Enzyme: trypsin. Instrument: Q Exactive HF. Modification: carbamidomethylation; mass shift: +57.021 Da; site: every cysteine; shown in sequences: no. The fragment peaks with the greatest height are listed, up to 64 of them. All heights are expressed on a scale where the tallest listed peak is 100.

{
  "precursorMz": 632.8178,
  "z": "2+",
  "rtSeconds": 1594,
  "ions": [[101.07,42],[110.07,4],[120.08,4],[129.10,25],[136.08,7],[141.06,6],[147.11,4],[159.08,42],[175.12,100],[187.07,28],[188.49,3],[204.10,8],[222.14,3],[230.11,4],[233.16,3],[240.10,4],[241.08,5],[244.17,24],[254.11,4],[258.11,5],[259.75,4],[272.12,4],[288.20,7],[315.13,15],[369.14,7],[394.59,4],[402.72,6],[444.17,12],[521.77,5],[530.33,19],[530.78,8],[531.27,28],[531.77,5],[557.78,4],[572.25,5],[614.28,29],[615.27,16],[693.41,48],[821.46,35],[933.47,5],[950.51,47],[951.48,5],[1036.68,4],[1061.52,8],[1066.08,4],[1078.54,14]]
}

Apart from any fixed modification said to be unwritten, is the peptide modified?
No, none.

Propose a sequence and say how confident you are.
DAQEQYNKLR [99%]

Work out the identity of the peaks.
175.12 [y1] | 693.41 [y5] | 950.51 [y7] | 159.08 [a2] | 101.07 [immonium Q] | 821.46 [y6] | 531.27 [y8-NH3 2+] | 187.07 [b2] | 530.33 [y4] | 315.13 [b3] | 444.17 [b4] | 530.78 [y8-H2O 2+] | 288.20 [y2] | 136.08 [immonium Y] | 402.72 [y6-NH3 2+] | 258.11 [QE internal] | 933.47 [y7-NH3] | 240.10 [QE-H2O internal]

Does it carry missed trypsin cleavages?
The missed-cleavage count is 1, with no cut after K8.